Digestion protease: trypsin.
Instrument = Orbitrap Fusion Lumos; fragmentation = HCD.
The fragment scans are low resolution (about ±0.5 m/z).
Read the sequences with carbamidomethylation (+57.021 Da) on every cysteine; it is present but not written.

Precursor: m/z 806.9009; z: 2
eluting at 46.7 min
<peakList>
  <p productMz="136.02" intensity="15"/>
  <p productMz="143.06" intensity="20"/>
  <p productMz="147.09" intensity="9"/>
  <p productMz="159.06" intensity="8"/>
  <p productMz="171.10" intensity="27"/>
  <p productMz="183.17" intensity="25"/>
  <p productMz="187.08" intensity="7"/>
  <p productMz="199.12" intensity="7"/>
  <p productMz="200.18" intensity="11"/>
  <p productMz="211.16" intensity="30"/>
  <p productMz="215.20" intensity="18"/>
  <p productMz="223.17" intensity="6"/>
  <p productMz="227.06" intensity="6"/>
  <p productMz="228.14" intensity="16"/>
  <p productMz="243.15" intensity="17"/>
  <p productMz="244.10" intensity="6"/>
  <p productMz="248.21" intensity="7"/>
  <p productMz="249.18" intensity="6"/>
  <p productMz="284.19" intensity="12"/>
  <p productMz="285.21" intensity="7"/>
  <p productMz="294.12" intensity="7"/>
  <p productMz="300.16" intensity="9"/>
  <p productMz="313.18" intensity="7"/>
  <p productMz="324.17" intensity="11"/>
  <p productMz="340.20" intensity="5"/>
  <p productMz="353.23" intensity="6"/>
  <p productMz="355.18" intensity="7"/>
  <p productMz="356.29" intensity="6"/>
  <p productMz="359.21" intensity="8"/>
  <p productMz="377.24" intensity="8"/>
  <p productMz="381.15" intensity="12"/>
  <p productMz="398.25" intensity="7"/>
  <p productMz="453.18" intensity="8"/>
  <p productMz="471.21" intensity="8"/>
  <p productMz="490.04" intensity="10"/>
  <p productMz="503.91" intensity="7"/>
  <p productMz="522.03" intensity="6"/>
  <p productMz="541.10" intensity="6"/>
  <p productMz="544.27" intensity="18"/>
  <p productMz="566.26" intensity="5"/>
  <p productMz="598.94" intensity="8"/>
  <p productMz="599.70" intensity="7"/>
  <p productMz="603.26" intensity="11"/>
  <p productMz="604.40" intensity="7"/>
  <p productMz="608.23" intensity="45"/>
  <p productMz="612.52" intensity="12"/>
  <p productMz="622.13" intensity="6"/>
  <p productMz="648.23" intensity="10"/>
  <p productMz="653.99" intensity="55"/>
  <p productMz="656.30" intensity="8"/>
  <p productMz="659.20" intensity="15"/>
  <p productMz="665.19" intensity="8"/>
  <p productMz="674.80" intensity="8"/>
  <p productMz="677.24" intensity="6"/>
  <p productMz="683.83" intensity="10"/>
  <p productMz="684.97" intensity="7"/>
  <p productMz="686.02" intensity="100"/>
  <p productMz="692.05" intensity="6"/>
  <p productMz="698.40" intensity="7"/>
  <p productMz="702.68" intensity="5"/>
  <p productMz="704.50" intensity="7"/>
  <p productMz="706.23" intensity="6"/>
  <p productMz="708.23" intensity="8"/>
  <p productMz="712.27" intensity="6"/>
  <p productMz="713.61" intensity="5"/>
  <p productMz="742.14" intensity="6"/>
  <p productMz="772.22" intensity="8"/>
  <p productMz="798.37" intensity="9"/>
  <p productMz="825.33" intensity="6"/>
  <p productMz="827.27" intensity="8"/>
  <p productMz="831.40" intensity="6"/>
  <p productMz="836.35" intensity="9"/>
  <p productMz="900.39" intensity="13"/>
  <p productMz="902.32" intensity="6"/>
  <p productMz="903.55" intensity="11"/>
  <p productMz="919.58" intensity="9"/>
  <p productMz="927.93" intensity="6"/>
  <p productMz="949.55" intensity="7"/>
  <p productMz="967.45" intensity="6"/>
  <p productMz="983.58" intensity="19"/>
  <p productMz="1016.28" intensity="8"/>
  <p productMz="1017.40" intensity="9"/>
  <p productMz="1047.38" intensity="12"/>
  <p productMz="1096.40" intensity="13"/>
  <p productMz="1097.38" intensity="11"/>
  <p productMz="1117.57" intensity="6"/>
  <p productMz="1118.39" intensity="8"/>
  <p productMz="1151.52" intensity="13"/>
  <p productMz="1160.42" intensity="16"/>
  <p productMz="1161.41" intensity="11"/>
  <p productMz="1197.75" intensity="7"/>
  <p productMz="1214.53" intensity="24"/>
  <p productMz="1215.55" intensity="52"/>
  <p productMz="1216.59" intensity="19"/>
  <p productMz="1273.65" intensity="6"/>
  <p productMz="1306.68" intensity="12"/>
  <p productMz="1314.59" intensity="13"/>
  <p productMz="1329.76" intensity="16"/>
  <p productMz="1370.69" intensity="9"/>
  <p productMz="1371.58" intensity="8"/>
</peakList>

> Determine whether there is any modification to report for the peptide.
Yes. Modification(s): oxidation on M6 and oxidation on M12.

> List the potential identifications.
{"LEPLLM[+15.9949]QLDYSM[+15.9949]K": "99%"}

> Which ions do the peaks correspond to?
y11^2+ at 686.02, b10-17 at 1215.55, b10-18 at 1214.53, b10-17 isotope at 1216.59, a2 at 215.20, y4 at 544.27, b2 at 243.15, y9 at 1160.42, y5 at 659.20, Y immonium at 136.02, y7 at 900.39, y8 at 1047.38, y3 at 381.15, y9 isotope at 1161.41, y11 at 1370.69, y1 at 147.09, y11 isotope at 1371.58, b4 at 453.18, y6 at 772.22, y2 at 294.12, y10 at 1273.65, b3 at 340.20, b5 at 566.26

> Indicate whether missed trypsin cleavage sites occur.
No site was missed.

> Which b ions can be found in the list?
b2, b3, b4 and b5.

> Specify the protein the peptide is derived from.
Reticulophagy regulator 2 (RETREG2, Q8NC44, Homo sapiens), residues 236 to 248.

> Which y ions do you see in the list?
y1, y2, y3, y4, y5, y6, y7, y8, y9, y10 and y11.